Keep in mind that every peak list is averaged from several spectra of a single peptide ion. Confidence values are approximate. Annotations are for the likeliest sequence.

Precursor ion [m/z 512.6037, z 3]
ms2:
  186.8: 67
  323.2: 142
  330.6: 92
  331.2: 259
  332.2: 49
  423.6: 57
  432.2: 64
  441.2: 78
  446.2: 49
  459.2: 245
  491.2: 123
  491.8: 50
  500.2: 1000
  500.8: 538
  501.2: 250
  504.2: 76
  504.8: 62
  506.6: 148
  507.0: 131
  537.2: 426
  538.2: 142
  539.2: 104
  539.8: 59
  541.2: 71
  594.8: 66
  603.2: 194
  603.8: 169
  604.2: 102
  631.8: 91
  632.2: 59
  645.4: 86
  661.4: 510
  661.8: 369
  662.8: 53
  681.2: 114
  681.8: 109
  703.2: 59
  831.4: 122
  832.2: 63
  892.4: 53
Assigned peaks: 331.2 = y3 +GVR | 459.2 = y4 +Q | 645.4 = y5 +W | 323.2 = y5++ | 831.4 = y7 +DA | 500.2 = y9++ +PA | 661.4 = y12++ +PPQ | 537.2 = b5 | 446.2 = b9++ | 603.2 = b11++ +WQ | 631.8 = b12++ +G | 681.2 = b13++ +V | 441.2 = y4-H2O | 491.2 = y9-H2O++ | 506.6 = parent-H2O+++ | 538.2 = b5 13C
Putative peptide: LTPPQPADAWQGVR
ID confidence: 0.90
Chemical formula: C69H106N20O20
Theoretical neutral mass: 1534.7892 Da
Matched intensity: 57%

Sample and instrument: The specimen is from Danio rerio. The fragments were produced by CID. Fragments were measured at unit resolution, so match them within 0.5 m/z.